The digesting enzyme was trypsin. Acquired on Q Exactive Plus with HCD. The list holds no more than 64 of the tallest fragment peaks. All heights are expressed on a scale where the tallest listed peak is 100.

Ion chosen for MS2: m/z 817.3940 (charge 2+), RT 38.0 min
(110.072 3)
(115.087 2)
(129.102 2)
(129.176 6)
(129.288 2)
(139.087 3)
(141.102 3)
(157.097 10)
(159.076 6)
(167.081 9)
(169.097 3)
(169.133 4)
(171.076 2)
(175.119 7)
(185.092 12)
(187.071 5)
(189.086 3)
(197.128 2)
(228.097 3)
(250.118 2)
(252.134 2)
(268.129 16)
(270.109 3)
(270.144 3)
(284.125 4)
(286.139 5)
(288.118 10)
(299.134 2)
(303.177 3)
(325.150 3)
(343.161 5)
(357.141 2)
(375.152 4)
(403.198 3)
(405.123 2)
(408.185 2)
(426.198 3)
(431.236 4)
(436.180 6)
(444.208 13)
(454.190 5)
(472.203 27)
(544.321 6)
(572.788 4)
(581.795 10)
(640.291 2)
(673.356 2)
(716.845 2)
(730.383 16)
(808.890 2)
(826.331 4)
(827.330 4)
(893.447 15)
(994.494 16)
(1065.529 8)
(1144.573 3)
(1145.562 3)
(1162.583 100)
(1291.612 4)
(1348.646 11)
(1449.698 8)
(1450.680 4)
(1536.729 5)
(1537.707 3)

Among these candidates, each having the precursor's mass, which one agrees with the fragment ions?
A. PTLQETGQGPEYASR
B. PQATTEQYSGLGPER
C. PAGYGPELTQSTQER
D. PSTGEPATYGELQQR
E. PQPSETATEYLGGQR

Chosen: D (PSTGEPATYGELQQR).

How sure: very high, 99%
Ions assigned:
141.102 internal PA-CO
157.097 a2
159.076 internal TG
167.081 b2-H2O
169.097 internal PA
171.076 internal ST-H2O
175.119 y1
185.092 b2
187.071 internal GE
189.086 internal ST
252.134 internal PAT-H2O
268.129 b3-H2O
270.109 internal TGE-H2O
270.144 internal PAT
284.125 internal GEP
286.139 b3
288.118 internal TGE
303.177 y2
325.150 b4-H2O
343.161 b4
375.152 internal STGE
431.236 y3
444.208 a5
454.190 b5-H2O
472.203 b5
544.321 y4
572.788 y10-H2O²⁺
581.795 y10²⁺
640.291 b7
673.356 y5
716.845 y13-NH3²⁺
730.383 y6
893.447 y7
994.494 y8
1065.529 y9
1144.573 y10-H2O
1145.562 y10-NH3
1162.583 y10
1348.646 y12
1449.698 y13
1536.729 y14